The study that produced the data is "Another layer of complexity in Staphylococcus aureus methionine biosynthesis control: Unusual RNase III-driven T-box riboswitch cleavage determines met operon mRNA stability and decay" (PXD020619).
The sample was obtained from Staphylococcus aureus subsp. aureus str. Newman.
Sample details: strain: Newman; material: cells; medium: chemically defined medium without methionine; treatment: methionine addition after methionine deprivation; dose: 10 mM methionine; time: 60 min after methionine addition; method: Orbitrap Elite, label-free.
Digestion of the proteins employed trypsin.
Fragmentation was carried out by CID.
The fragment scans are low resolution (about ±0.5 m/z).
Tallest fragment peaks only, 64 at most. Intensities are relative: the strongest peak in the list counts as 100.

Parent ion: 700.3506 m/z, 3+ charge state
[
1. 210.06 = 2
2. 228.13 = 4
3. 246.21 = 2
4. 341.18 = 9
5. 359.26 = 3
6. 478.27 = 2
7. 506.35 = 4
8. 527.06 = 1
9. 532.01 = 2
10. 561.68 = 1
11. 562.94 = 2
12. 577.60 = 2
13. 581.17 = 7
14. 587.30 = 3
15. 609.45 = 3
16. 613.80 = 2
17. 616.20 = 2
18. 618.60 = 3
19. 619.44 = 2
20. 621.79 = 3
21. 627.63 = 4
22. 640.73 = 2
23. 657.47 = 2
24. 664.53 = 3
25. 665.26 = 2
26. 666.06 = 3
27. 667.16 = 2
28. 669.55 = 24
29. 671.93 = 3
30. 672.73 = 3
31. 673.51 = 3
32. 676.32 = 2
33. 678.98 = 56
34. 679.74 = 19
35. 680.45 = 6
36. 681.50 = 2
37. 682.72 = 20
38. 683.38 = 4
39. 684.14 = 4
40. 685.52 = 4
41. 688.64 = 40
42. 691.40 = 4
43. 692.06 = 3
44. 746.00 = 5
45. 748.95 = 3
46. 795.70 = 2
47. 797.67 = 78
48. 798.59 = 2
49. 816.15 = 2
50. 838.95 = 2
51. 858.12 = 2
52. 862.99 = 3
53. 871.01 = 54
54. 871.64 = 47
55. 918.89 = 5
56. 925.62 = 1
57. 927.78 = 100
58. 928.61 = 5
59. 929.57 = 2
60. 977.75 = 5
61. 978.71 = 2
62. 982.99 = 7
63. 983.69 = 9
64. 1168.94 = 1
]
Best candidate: [Carbamidomethyl]-STIFPNFIGHTFAVYDGR (confidence 0.70)
Precursor neutral mass: 2098.030 Da
Interpreted peaks:
[
1. 210.06 = 2 unknown
2. 228.13 = 4 b2-H2O
3. 246.21 = 2 b2
4. 341.18 = 9 unknown
5. 359.26 = 3 b3
6. 478.27 = 2 unknown
7. 506.35 = 4 b4
8. 527.06 = 1 unknown
9. 532.01 = 2 unknown
10. 561.68 = 1 unknown
11. 562.94 = 2 unknown
12. 577.60 = 2 unknown
13. 581.17 = 7 unknown
14. 587.30 = 3 unknown
15. 609.45 = 3 y5
16. 613.80 = 2 unknown
17. 616.20 = 2 unknown
18. 618.60 = 3 y11^2+
19. 619.44 = 2 unknown
20. 621.79 = 3 unknown
21. 627.63 = 4 unknown
22. 640.73 = 2 unknown
23. 657.47 = 2 unknown
24. 664.53 = 3 unknown
25. 665.26 = 2 unknown
26. 666.06 = 3 unknown
27. 667.16 = 2 unknown
28. 669.55 = 24 unknown
29. 671.93 = 3 unknown
30. 672.73 = 3 unknown
31. 673.51 = 3 unknown
32. 676.32 = 2 unknown
33. 678.98 = 56 unknown
34. 679.74 = 19 unknown
35. 680.45 = 6 y6
36. 681.50 = 2 y6 isotope
37. 682.72 = 20 unknown
38. 683.38 = 4 unknown
39. 684.14 = 4 unknown
40. 685.52 = 4 unknown
41. 688.64 = 40 unknown
42. 691.40 = 4 unknown
43. 692.06 = 3 y12^2+
44. 746.00 = 5 b13^2+
45. 748.95 = 3 y13^2+
46. 795.70 = 2 b14^2+
47. 797.67 = 78 y14^2+
48. 798.59 = 2 unknown
49. 816.15 = 2 unknown
50. 838.95 = 2 unknown
51. 858.12 = 2 unknown
52. 862.99 = 3 unknown
53. 871.01 = 54 y15^2+
54. 871.64 = 47 unknown
55. 918.89 = 5 unknown
56. 925.62 = 1 unknown
57. 927.78 = 100 y16^2+
58. 928.61 = 5 unknown
59. 929.57 = 2 unknown
60. 977.75 = 5 b8
61. 978.71 = 2 b8 isotope
62. 982.99 = 7 unknown
63. 983.69 = 9 unknown
64. 1168.94 = 1 unknown
]